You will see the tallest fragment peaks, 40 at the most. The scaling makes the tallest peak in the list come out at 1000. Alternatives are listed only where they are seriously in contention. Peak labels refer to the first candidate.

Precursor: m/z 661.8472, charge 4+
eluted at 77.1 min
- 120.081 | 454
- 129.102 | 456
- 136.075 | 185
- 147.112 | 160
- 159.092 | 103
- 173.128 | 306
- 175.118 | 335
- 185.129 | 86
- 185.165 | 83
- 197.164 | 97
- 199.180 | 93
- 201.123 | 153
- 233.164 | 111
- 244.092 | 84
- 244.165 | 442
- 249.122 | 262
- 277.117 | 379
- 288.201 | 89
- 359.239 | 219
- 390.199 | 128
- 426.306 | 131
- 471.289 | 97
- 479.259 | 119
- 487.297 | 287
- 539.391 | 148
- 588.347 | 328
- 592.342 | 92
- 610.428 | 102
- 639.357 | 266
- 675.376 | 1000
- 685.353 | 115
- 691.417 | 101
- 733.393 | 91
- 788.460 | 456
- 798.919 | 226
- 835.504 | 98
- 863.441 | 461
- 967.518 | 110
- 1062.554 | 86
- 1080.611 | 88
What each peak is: {"y1 +R": 175.118, "y2 +L": 288.201, "y3 +A": 359.239, "y4 +Q": 487.297, "y5 +T": 588.347, "y6 +S": 675.376, "y7 +L": 788.460, "b4": 426.306, "b5 +L": 539.391, "b6 +A": 610.428, "b12(2+)": 685.353, "b14(2+) +IN": 798.919, "b15(2+) +E": 863.441, "int SI-CO": 173.128, "int LA": 185.129, "int SI": 201.123, "int NE": 244.092, "immonium Y": 136.075}
Likeliest peptide: KLAILAEQYDHSINEMLSTQALR (very high)
Modifications: none
Source protein: Serine/threonine-protein kinase TAO1 (Taok1, Q5F2E8)
Observed mass: 2643.360 Da

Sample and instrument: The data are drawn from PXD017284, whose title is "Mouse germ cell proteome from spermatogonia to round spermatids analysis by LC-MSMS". Species sampled: Mus musculus. Experimental condition: material: male germ cells; fraction: fraction 4. Cleaved with trypsin. Fragmentation was carried out by HCD, with Q Exactive HF as the instrument.